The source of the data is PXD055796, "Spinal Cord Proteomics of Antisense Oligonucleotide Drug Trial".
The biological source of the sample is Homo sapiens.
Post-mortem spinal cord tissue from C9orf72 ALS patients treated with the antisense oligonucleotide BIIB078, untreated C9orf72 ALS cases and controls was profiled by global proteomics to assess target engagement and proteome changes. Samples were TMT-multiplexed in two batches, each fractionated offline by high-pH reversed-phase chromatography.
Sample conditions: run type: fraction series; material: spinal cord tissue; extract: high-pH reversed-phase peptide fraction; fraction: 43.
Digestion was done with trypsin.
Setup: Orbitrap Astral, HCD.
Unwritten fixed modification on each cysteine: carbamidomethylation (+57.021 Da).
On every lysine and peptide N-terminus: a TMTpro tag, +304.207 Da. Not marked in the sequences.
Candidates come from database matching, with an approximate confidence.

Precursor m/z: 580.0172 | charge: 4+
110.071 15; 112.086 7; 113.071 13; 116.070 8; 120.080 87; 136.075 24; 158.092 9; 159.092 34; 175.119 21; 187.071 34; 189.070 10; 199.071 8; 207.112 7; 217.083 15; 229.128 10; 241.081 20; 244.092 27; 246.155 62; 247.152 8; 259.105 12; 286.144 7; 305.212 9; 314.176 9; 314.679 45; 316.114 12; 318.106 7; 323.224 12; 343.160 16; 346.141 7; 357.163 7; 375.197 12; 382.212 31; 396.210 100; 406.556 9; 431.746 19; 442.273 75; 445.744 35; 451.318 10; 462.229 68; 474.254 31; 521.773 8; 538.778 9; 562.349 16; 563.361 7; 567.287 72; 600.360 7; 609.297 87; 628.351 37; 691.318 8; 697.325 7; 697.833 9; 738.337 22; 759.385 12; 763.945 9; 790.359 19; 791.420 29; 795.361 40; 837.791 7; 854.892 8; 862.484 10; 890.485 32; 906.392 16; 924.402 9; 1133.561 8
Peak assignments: 110.071: H immonium; 112.086: R-NH3 immonium; 120.080: F immonium; 136.075: Y immonium; 158.092: y1-NH3; 159.092: W immonium; 175.119: y1; 187.071: internal GE; 189.070: internal GM; 229.128: y2-NH3; 244.092: internal GEG; 246.155: y2; 305.212: intact tag; 314.679: b2++; 316.114: internal EEG; 343.160: internal VGEG; 375.197: y3; 396.210: b3++; 442.273: b1; 445.744: b4++; 462.229: y4; 474.254: b5++; 538.778: b6++; 567.287: b7++; 600.360: a2; 609.297: y5; 628.351: b2; 697.325: b9++; 697.833: b9++ isotope; 738.337: y6; 790.359: b11++; 791.420: b3; 795.361: y7; 862.484: a4; 890.485: b4; 906.392: y8-H2O; 924.402: y8; 1133.561: b7
Proposed sequence: HWYVGEGMEEGEFSEAR
Assignment confidence: very strong, 99%
Mods: only the fixed ones | Calculated monoisotopic mass: 2316.0442 Da | Error: -1.9 ppm | Intensity explained: 80% | Bond coverage: 15 of 16 | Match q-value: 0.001 | Specificity: one end was not made by the enzyme